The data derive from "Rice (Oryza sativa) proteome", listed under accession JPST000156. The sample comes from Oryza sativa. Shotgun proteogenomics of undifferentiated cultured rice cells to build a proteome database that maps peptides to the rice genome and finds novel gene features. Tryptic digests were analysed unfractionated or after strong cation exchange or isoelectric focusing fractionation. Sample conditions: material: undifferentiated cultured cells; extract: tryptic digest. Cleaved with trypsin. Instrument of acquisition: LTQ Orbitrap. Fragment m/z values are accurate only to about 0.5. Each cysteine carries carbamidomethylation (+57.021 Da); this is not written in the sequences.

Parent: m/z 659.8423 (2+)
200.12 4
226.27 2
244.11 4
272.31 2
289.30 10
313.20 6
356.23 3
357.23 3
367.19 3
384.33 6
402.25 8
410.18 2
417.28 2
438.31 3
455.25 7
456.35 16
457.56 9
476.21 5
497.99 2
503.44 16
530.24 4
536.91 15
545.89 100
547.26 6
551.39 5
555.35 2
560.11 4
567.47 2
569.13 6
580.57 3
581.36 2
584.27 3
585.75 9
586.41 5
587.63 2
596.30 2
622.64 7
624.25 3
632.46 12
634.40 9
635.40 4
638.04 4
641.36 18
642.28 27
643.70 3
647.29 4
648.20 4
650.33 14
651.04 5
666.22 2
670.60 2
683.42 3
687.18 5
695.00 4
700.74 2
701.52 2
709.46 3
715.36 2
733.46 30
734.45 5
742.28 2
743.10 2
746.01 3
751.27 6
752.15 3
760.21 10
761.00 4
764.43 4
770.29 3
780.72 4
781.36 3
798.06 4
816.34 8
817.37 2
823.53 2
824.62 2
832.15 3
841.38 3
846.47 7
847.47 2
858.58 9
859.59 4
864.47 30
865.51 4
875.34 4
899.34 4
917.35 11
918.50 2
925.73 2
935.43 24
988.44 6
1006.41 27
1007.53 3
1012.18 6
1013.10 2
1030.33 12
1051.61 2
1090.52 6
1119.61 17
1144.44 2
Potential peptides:
#1 AQIAAMTETLNR	0.99
Monoisotopic mass: 1317.6711 Da; Precursor mass error: -0.8 ppm; Share of listed intensity explained: 38%; Neutral mass: 1317.670 Da; Order not fixed by the main ion series: A1-Q2
Peak labels: 864.47 = y7 | 733.46 = y6 | 1006.41 = y9 | 935.43 = y8 | 1119.61 = y10 | 503.44 = y4 | 632.46 = y5 | 1030.33 = b10 | 917.35 = b9 | 289.30 = y2 | 816.34 = b8 | 402.25 = y3 | 846.47 = y7-18 | 455.25 = b5 | 313.20 = b3 | 988.44 = y9-18 | 734.45 = y6 M+1 | 586.41 = b6 | 200.12 = b2 | 899.34 = b9-18 | 865.51 = y7 M+1 | 1007.53 = y9 M+1 | 438.31 = b5-17 | 356.23 = a4 | 1144.44 = b11 | 715.36 = y6-18 | 817.37 = b8 M+1